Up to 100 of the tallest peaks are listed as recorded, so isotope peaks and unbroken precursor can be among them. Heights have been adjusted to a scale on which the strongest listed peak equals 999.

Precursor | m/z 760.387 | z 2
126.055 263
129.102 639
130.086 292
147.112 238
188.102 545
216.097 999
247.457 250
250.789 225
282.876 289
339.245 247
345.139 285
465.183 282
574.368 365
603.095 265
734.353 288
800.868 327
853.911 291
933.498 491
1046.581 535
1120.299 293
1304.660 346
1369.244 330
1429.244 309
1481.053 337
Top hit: NTEELTEEWLKK
Match confidence: 0.99
Close rivals: none close
Modifications: none
Formula: C67H106N16O24
Calculated monoisotopic mass: 1518.7566 Da
Matched intensity: 54%
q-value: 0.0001
Protein: Glia maturation factor (gmfg, A0A671UPP9)
Position in protein: 111-122
Organism: Sparus aurata
Order not shown by the fragments: N1-T2, T6-E8, W9-K11
Labelled peaks: 129.10 (y1-H2O) | 130.09 (y1-NH3) | 147.11 (y1) | 188.10 (a2) | 216.10 (b2) | 345.14 (b3) | 574.37 (y4) | 933.50 (y7) | 1046.58 (y8) | 1304.66 (y10)

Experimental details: The sample comes from Sparus aurata. Experimental condition: material: skin mucus; treatment: hypoxia. Digestion: trypsin. MS instrument: Q Exactive.